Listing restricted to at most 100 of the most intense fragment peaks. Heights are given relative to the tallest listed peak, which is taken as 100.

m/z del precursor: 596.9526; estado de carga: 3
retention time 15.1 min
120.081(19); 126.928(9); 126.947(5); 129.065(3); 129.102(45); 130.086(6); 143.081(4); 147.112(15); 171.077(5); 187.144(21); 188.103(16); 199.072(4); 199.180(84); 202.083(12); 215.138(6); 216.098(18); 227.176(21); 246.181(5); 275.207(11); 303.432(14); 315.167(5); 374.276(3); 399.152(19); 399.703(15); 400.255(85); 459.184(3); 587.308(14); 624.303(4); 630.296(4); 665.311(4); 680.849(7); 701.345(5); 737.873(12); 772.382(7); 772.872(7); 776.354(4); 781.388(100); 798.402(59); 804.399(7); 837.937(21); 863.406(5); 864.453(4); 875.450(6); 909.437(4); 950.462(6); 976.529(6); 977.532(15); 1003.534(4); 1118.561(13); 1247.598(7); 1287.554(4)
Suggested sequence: NTDQKEFQPADDPGVK, 0.99
Molecular formula: C76H117N21O29
Explained intensity: 41%
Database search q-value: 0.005
Order not shown by the fragments: N1-T2, D3-Q4, K5-Q8, A10-D12, P13-G14
Assigned peaks:
imm(F) 120.08
y1-H2O 129.10
y1-NH3 130.09
y1 147.11
a2 188.10
b2-NH3 199.07
b2 216.10
y2 246.18
PADD internal 399.15
y8++ 399.70
y4 400.26
b4 459.18
y7 701.35
y8 798.40
y9-NH3 909.44

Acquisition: Enzymatic digestion was performed using trypsin. MS2 fragmentation method: HCD.